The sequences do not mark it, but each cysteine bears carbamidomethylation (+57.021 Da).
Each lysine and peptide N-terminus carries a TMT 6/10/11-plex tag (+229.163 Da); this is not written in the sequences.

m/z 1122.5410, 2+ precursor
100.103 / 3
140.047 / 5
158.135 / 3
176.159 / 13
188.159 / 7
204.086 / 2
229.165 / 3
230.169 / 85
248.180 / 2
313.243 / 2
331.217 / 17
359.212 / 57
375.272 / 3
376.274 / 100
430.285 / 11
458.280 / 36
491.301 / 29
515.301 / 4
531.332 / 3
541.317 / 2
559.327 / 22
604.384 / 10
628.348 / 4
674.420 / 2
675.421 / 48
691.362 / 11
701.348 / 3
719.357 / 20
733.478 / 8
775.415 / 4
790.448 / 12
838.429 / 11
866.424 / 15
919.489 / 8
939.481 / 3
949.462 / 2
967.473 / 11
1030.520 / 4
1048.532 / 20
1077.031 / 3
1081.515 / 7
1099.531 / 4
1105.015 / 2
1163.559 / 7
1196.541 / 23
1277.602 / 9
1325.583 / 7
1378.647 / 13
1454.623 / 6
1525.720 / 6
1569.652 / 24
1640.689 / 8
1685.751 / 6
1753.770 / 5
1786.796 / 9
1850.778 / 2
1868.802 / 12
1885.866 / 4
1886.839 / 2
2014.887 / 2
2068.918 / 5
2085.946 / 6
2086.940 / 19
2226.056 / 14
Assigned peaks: y1 = 376.274, y2 = 491.301, y3 = 604.384, y4 = 675.421, y5 = 790.448, y6 = 919.489, y7 = 1048.532, y8 = 1163.559, y9 = 1277.602, y10 = 1378.647, y11 = 1525.720, y12 = 1685.751, y13 = 1786.796, y14 = 1885.866, b1 = 359.212, b2 = 458.280, b3 = 559.327, b4 = 719.357, b5 = 866.424, b6 = 967.473, b7 = 1081.515, b8 = 1196.541, b9 = 1325.583, b10 = 1454.623, b11 = 1569.652, b12 = 1640.689, b13 = 1753.770, b14 = 1868.802, y7-18 = 1030.520, b3-18 = 541.317, b4-18 = 701.348, b6-18 = 949.462, b14-18 = 1850.778, a1 = 331.217, a2 = 430.285, a3 = 531.332, a4 = 691.362, a5 = 838.429, a6 = 939.481, intact tag = 230.169
Top candidate: EVTCFTNDEEDAIDK (confidence 0.99)
Modifications: only the fixed ones
Elemental formula: C89[13C]8H152N20[15N]2O36S
Intensity explained: 85%
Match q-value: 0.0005
Protein: DJ-1/PfpI domain-containing protein (NEMVEDRAFT_v1g231045, A7SWG9)
Measured neutral mass: 2243.067 Da
Order not shown by the fragments: none

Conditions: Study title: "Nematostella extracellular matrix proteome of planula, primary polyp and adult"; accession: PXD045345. The sample under study is from Nematostella vectensis. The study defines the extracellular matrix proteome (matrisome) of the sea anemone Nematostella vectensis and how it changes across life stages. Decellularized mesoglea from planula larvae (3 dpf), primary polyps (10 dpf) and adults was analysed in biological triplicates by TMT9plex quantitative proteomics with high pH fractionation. Protease used: trypsin. Instrument: Q Exactive.